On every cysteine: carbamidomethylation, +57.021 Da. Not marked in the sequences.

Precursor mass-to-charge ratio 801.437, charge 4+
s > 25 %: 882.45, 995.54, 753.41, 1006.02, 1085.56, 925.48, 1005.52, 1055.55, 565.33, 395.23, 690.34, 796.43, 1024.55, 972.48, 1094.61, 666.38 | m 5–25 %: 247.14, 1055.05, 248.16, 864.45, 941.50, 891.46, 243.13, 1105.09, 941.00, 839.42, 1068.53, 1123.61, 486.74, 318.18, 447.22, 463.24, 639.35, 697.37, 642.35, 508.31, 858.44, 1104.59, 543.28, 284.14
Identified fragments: 248.16 is y2 +TK, 395.23 is y3 +F, 508.31 is y4 +L, 565.33 is y5 +G, 666.38 is y6 +T, 753.41 is y7 +S, 882.45 is y8 +E, 995.54 is y9 +I, 1094.61 is y10 +V, 247.14 is b2 +VF, 318.18 is b3 +A, 447.22 is b4 +E, 690.34 is b6 +KD, 858.44 is b8 +PA, 972.48 is b9 +N, 486.74 is b9++, 1085.56 is b10 +I, 543.28 is b10++, 891.46 is b16++, 941.00 is b17++ +V, 1005.52 is b18++ +E, 1055.05 is b19++ +V, 1104.59 is b20++ +V, 864.45 is y8-H2O, 1068.53 is b10-NH3, 243.13 is internal-IE, 284.14 is internal-PW, 697.37 is internal-PWKDLG, 941.50 is b17++ 13C, 1006.02 is b18++ 13C, 1055.55 is b19++ 13C, 1105.09 is b20++ 13C
Call: VFAEKDPANIPWKDLGVEVVIESTGLFTK (0.90)
PTMs: none | Chemical formula: C149H232N34O44 | Calculated monoisotopic mass: 3201.6962 Da | Protein: Glyceraldehyde-3-phosphate dehydrogenase (gap, B5Y8H9) | Residues: 74-102 | Residues the ladder does not order: V1-F2, K5-D6, P7-A8, P11-G16, T28-K29

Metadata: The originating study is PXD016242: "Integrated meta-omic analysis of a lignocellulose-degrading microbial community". Digest: trypsin. The spectra come from Q Exactive, and fragmentation was by HCD.